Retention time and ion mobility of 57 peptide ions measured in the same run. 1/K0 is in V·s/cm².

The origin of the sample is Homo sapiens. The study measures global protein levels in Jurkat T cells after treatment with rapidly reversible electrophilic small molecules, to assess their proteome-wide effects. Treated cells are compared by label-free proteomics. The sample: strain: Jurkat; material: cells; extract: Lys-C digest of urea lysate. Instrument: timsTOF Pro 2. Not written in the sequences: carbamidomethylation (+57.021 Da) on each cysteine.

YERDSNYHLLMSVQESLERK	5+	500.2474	33.6	0.780
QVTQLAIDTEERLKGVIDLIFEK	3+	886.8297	54.7	1.020
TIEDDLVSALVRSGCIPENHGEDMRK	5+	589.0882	40.2	0.827
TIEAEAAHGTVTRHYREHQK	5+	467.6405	15.5	0.794
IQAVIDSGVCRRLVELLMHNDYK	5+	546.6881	43.3	0.822
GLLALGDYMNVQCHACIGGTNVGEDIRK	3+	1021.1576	37.8	1.108
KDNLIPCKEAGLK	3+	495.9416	21.8	0.794
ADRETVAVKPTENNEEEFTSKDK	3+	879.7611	20.4	0.933
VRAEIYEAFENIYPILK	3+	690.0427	45.4	0.931
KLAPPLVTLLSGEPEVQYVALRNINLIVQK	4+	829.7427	52.1	1.069
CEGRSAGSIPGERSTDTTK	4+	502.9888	15.8	0.829
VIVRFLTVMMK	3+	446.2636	39.3	0.724
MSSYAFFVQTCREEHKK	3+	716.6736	26.6	0.933
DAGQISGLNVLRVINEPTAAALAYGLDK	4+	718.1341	49.2	0.937
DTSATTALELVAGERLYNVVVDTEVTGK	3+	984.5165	49.9	1.170
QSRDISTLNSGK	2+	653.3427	16.7	0.905
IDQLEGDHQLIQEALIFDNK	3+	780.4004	41.3	0.993
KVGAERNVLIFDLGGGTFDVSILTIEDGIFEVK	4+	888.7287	56.6	1.023
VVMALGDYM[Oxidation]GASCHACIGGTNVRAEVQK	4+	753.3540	29.6	0.995
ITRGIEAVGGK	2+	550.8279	18.7	0.876
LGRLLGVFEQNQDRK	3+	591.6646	29.6	0.847
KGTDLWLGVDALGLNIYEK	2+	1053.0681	45.8	1.188
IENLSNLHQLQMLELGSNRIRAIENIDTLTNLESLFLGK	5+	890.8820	52.3	1.052
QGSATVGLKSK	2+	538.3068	14.6	0.845
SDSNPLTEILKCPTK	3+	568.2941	36.0	0.816
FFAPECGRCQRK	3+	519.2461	18.7	0.767
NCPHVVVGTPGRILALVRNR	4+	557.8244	32.4	0.842
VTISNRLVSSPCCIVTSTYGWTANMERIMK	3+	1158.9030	43.8	1.267
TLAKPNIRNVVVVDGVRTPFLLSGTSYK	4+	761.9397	37.0	1.001
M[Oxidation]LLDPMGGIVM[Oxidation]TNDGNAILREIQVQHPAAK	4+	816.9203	41.3	1.010
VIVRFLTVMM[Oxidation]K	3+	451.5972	35.3	0.724
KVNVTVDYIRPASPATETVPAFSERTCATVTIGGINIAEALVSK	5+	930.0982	44.0	1.153
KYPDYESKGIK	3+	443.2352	18.3	0.748
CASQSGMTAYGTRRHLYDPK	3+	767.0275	20.4	0.959
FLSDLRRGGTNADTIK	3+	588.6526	24.2	0.868
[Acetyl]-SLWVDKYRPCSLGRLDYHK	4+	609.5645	33.9	0.869
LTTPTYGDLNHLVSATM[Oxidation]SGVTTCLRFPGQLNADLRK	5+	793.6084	42.6	1.027
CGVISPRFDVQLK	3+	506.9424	32.4	0.838
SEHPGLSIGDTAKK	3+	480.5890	19.0	0.790
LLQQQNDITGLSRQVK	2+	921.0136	27.5	1.133
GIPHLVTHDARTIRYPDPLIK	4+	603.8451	29.8	0.893
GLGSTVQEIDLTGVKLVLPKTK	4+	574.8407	39.8	0.841
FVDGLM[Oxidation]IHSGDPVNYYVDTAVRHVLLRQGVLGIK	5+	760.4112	45.1	0.978
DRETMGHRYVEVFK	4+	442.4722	23.8	0.741
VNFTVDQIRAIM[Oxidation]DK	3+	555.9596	33.0	0.806
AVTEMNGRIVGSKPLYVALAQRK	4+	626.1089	29.5	0.901
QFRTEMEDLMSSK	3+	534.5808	31.2	0.781
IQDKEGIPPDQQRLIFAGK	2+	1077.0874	28.1	1.172
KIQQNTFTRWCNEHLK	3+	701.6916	24.7	0.912
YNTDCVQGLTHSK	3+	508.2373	22.1	0.794
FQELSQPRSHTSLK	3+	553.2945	19.9	0.816
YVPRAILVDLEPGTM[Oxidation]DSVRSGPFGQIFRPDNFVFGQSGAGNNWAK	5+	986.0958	46.0	1.120
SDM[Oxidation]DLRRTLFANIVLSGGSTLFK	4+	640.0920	46.3	0.881
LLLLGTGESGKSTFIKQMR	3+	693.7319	52.9	0.931
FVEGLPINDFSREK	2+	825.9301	34.1	1.069
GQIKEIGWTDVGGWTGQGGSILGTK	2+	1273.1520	39.6	1.264
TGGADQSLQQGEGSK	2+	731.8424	15.7	0.925